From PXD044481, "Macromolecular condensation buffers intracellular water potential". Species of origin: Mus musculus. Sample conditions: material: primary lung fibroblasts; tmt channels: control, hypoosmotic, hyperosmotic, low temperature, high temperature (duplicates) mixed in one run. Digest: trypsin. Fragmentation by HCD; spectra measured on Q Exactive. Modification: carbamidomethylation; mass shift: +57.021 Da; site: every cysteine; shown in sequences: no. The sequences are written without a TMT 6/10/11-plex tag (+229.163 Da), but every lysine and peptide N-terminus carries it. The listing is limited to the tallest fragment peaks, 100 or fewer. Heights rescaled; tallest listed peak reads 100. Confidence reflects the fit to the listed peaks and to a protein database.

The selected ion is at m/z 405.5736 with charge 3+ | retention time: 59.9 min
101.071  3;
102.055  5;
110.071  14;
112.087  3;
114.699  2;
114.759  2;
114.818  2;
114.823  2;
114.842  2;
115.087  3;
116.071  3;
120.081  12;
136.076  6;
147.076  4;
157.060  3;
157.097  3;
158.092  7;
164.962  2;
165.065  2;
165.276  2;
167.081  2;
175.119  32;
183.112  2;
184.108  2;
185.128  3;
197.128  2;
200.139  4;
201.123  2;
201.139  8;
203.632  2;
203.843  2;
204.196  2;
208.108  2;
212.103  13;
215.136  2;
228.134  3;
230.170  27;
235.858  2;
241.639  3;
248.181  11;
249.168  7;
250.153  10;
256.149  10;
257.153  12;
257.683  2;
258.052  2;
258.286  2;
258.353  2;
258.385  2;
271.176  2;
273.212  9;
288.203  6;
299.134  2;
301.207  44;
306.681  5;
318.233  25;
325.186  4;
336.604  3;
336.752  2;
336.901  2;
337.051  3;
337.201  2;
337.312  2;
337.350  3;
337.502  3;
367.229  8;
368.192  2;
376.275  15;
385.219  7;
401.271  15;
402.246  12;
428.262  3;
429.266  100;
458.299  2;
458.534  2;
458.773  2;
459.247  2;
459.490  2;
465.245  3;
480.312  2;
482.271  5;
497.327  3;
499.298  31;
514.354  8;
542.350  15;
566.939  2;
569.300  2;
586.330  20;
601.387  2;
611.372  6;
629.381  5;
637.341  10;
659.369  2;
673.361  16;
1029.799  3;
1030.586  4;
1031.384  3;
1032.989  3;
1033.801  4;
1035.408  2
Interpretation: AQISSPNLR - 99%
Molecular formula: C49[13C]4H92N15[15N]O16; Calculated monoisotopic mass: 1213.6982 Da; Precursor error: +0.7 ppm; Matched intensity: 60%; Bonds covered: 8 of 8; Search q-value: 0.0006; Organism: Mus musculus; Precursor neutral mass: 1213.699 Da; Residues whose order the peaks leave open: none
Explained peaks: 175.12 [y1] | 288.20 [y2] | 402.25 [y3] | 499.30 [y4] | 250.15 [y4++] | 586.33 [y5] | 673.36 [y6] | 301.21 [b1] | 429.27 [b2] | 542.35 [b3] | 629.38 [b4] | 158.09 [y1-NH3] | 271.18 [y2-NH3] | 385.22 [y3-NH3] | 482.27 [y4-NH3] | 241.64 [y4-NH3++] | 569.30 [y5-NH3] | 611.37 [b4-H2O] | 273.21 [a1] | 401.27 [a2] | 514.35 [a3] | 601.39 [a4] | 183.11 [int IS-H2O] | 184.11 [int PN-CO] | 200.14 [int NL-CO] | 201.12 [int IS] | 212.10 [int PN] | 228.13 [int NL] | 299.13 [int SPN] | 325.19 [int PNL] | 101.07 [immonium Q] | 112.09 [immonium R-NH3] | 230.17 [cleaved tag]